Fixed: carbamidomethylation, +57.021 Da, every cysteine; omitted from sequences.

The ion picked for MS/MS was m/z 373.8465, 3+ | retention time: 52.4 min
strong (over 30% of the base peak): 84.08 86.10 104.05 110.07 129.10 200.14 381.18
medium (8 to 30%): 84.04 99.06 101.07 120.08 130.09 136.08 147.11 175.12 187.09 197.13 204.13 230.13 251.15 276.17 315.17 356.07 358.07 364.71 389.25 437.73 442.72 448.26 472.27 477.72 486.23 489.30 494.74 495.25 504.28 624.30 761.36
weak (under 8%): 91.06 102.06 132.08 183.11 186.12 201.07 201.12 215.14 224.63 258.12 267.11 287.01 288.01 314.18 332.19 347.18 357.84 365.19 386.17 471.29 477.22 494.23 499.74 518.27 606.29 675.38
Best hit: MNLHEYQGK 0.99
Error: -0.2 ppm | Protein's organism: Pseudomonas aeruginosa | Residues the ladder does not order: none
Assigned peaks: 147.11 [y1 +K] | 204.13 [y2 +G] | 332.19 [y3 +Q] | 495.25 [y4 +Y] | 624.30 [y5 +E] | 761.36 [y6 +H] | 381.18 [y6++] | 437.73 [y7++ +L] | 494.74 [y8++ +N] | 129.10 [y1-H2O] | 130.09 [y1-NH3] | 186.12 [y2-H2O] | 314.18 [y3-H2O] | 315.17 [y3-NH3] | 606.29 [y5-H2O] | 486.23 [y8-NH3++] | 251.15 [internal LH] | 267.11 [internal HE] | 365.19 [internal NLH] | 494.23 [internal NLHE] | 84.04 [immonium E-H2O] | 84.08 [immonium K-NH3] | 86.10 [immonium L/I] | 101.07 [immonium Q] | 102.06 [immonium E] | 104.05 [immonium M] | 110.07 [immonium H] | 136.08 [immonium Y]

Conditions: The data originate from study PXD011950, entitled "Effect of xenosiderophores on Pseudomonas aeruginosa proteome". The sample was taken from Pseudomonas aeruginosa PAO1. Sample details: strain: PAO1; material: cell lysate; medium: iron-starvation medium. Proteolytic enzyme: trypsin. Measured on Q Exactive.